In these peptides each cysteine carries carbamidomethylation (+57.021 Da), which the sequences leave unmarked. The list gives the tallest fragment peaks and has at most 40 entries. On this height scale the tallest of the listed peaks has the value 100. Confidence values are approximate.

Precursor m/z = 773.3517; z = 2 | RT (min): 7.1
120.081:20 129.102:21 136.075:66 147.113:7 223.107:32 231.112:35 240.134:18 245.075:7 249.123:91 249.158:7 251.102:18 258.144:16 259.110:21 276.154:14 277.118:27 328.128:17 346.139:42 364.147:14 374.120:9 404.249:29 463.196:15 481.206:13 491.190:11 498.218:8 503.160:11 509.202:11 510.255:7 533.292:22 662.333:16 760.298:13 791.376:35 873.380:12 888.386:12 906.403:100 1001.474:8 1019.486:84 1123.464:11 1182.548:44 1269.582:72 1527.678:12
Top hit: EFSYLDEEEKEK, confident, 99%
PTMs: none
Formula: C68H100N14O27
Matched intensity: 83%
Bonds covered: 10 of 11
Neutral mass: 1544.689 Da
Peak identities:
147.113 → y1
276.154 → y2
404.249 → y3
533.292 → y4
662.333 → y5
791.376 → y6
906.403 → y7
1019.486 → y8
1182.548 → y9
1269.582 → y10
277.118 → b2
364.147 → b3
129.102 → y1-H2O
258.144 → y2-H2O
888.386 → y7-H2O
1001.474 → y8-H2O
259.110 → b2-H2O
346.139 → b3-H2O
509.202 → b4-H2O
249.123 → a2
223.107 → internal-SY-CO
245.075 → internal-DE
251.102 → internal-SY
374.120 → internal-DEE
503.160 → internal-DEEE
120.081 → immonium F
136.075 → immonium Y

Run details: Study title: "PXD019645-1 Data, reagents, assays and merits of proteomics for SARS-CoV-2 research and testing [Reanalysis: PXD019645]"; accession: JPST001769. The digesting enzyme was trypsin. The mass spectrometer was Orbitrap Fusion Lumos.